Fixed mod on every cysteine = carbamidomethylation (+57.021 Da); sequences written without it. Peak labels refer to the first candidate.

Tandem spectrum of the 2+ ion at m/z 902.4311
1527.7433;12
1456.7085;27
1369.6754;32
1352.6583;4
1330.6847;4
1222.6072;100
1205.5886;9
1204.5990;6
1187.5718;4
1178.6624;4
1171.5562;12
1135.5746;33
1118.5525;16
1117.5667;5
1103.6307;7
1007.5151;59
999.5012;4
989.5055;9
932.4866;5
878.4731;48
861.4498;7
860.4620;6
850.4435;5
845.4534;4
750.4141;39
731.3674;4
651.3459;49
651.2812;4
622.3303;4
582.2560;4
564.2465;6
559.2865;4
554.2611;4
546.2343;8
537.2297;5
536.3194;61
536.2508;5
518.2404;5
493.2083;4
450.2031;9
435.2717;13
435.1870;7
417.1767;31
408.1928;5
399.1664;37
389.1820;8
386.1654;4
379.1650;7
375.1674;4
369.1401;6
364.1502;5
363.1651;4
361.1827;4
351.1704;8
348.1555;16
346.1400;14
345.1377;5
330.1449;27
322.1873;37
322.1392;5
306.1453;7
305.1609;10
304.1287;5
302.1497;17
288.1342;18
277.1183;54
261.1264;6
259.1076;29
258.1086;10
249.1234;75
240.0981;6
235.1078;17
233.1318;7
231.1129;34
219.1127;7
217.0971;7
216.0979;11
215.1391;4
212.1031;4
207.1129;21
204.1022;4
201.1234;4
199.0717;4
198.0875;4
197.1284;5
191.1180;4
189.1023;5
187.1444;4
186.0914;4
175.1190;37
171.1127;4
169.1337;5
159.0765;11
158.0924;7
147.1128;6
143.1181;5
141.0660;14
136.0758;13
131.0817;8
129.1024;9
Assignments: y1 = 175.12, y2 = 322.19, y3 = 435.27, y4 = 536.32, y5 = 651.35, y6 = 750.41, y7 = 878.47, y8 = 1007.52, y9 = 1135.57, y10 = 1222.61, y11 = 1369.68, y12 = 1456.71, y13 = 1527.74, b2 = 277.12, b3 = 348.16, b4 = 435.19, b5 = 582.26, y1-NH3 = 158.09, y2-NH3 = 305.16, y7-H2O = 860.46, y7-NH3 = 861.45, y8-H2O = 989.51, y9-H2O = 1117.57, y9-NH3 = 1118.55, y9-H2O++ = 559.29, y10-H2O = 1204.60, y10-NH3 = 1205.59, y11-NH3 = 1352.66, b2-H2O = 259.11, b3-H2O = 330.14, b4-H2O = 417.18, b5-H2O = 564.25, b6-H2O = 651.28, a2 = 249.12, a5 = 554.26, int. AS-CO = 131.08, int. AS-H2O = 141.07, int. AS = 159.08, int. TI-CO = 187.14, int. FA-CO = 191.12, int. TI-H2O = 197.13, int. SQ-H2O = 198.09, int. SF-CO = 207.11, int. TI = 215.14, int. SQ = 216.10, int. SF-H2O = 217.10, int. FA = 219.11, int. SF = 235.11, int. QE-H2O = 240.10, int. QE = 258.11, int. FAS-H2O = 288.13, int. SFS-H2O = 304.13, int. FAS = 306.15, int. SFS = 322.14, int. SQE = 345.14, int. FSQ = 363.17, int. QEQ = 386.17
Candidate peptides:
  EFASFSQEQVDTIFR	99%
Molecular formula: C81H118N20O27
Calculated mass: 1802.8475 Da
Mass error: +0.1 ppm
Bond coverage: 13 of 14
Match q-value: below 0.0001
Source protein: Aldehyde-alcohol dehydrogenase (adhE, B6ENP6)
Location: 22-36
Observed mass: 1802.848 Da

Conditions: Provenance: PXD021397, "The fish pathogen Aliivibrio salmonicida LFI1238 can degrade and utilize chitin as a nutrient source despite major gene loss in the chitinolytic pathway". The sample originates from Aliivibrio salmonicida LFI1238. Experimental condition: strain: LFI1238; medium: minimal medium with 1% beta-chitin as sole carbon source; time: mid-exponential phase. The proteins were cleaved with trypsin. Run on Q Exactive, fragmented with HCD.